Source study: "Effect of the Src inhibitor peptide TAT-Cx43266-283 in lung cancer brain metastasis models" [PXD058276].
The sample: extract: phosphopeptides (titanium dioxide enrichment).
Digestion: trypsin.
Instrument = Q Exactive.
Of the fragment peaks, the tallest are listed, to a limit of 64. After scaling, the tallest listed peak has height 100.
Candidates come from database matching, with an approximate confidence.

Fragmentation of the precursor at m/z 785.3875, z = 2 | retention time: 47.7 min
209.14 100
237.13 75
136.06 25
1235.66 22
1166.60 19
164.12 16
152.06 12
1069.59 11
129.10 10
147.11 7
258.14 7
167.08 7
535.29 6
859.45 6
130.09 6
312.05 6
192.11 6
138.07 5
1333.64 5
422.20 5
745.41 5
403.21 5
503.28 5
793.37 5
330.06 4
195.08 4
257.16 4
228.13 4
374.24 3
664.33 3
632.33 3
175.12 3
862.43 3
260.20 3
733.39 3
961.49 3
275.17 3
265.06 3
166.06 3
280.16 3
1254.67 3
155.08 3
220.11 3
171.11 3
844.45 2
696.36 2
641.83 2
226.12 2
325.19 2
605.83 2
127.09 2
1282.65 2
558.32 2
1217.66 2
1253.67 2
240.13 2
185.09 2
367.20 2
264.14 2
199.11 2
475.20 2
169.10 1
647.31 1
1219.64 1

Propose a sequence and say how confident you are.
HVPS(ph)PLNLEEVQK
Confidence in the match: secure, 99%
Alternatives: none close

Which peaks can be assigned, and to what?
147.11 (y1 +K), 275.17 (y2 +Q), 374.24 (y3 +V), 503.28 (y4 +E), 632.33 (y5 +E), 745.41 (y6 +L), 859.45 (y7 +N), 1069.59 (y9 +PL), 1333.64 (y11 +PS(ph)), 237.13 (b2 +HV), 129.10 (y1-H2O), 130.09 (y1-NH3), 257.16 (y2-H2O), 258.14 (y2-NH3), 1235.66 (y11-H3PO4), 403.21 (b4-H3PO4), 209.14 (a2), 228.13 (int LN), 265.06 (int PS(ph)), 325.19 (int PLN), 475.20 (int PS(ph)PL), 696.36 (int PLNLEE)

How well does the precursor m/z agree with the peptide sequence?
By calculation the m/z is 785.3873, which means an error of +0.3 ppm.

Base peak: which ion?
Ion: a2. m/z: 209.14. Corresponds to the first 2 residues (HV), charge 1+, minus CO.